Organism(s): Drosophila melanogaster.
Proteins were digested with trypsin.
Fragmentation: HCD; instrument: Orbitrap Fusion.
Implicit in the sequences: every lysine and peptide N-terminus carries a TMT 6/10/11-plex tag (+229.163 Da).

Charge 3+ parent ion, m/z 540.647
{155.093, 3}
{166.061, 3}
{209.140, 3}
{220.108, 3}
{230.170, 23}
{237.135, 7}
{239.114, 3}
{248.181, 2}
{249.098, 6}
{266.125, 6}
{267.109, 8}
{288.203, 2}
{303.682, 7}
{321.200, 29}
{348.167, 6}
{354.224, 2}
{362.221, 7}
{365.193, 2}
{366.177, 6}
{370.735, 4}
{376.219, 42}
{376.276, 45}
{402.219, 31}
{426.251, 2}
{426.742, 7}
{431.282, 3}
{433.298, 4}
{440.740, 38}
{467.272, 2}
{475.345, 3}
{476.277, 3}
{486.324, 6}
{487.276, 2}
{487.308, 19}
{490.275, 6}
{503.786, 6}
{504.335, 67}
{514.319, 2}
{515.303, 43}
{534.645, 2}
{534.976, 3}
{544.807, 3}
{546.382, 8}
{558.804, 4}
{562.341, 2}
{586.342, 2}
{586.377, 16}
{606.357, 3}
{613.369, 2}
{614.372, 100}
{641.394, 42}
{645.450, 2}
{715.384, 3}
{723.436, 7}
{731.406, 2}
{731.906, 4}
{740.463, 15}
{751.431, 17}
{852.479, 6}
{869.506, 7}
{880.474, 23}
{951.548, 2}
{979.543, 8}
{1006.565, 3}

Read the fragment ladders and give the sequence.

A precursor at m/z 540.647 with charge 3+ means a neutral mass of 1618.919 Da.

y ions read from the C-terminal end; the starting point is water plus a proton (19.018):
y1 376.276: +357.258 = K(+229.16)
y2 504.335: +128.059 = Q
y3 641.394: +137.059 = H
y4 740.463: +99.069 = V
y5 869.506: +129.043 = E
y6 1006.565: +137.059 = H
MH+ minus the last y ion: 613.36 = residues left unassigned

The b series is read from the N-terminus and starts from a proton (1.007):
b2 402.219: +401.212 = a gap that fits D + G, after taking off the terminal +229.16 (order open)
b3 515.303: +113.084 = L/I
b4 614.372: +99.069 = V
b5 751.431: +137.059 = H
b6 880.474: +129.043 = E
b7 979.543: +99.069 = V
Last b ion to whole peptide (MH+, less water): 622.37 = residues left unassigned

The steps fix (401.212 Da)LVHEVHQK, where a mass stands for residues that they leave open. Leu and Ile weigh the same, so both are written L.

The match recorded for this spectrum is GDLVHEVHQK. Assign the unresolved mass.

The gap of 401.212 is [TMT6plex]-GD, calculated 401.211.
Its calculated mass is 1618.920 Da, and the precursor gives 1618.919.

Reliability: near certain, 99%
Matched peaks: 614.372 = b4; 504.335 = y2; 376.276 = y1; 515.303 = b3; 641.394 = y3; 376.219 = b5²⁺; 440.740 = b6²⁺; 402.219 = b2; 321.200 = y3²⁺; 230.170 = whole tag; 880.474 = b6; 487.308 = a3; 751.431 = b5; 586.377 = a4; 740.463 = y4; 979.543 = b7; 267.109 = internal-HE; 723.436 = y4-NH3; 869.506 = y5; 237.135 = internal-VH; 362.221 = y4-NH3²⁺; 426.742 = y5-NH3²⁺; 852.479 = y5-NH3; 490.275 = b7²⁺; 503.786 = y6²⁺; 366.177 = internal-VHE; 266.125 = internal-HQ; 249.098 = internal-HE-H2O; 348.167 = internal-VHE-H2O; 486.324 = y2-H2O; 370.735 = y4²⁺; 558.804 = b8²⁺; 209.140 = internal-VH-CO; 544.807 = y7-NH3²⁺; 239.114 = internal-HE-CO; 534.976 = precursor-NH3³⁺; 1006.565 = y6; 534.645 = precursor-H2O³⁺; 426.251 = y5-H2O²⁺; 951.548 = a7; 365.193 = internal-VHQ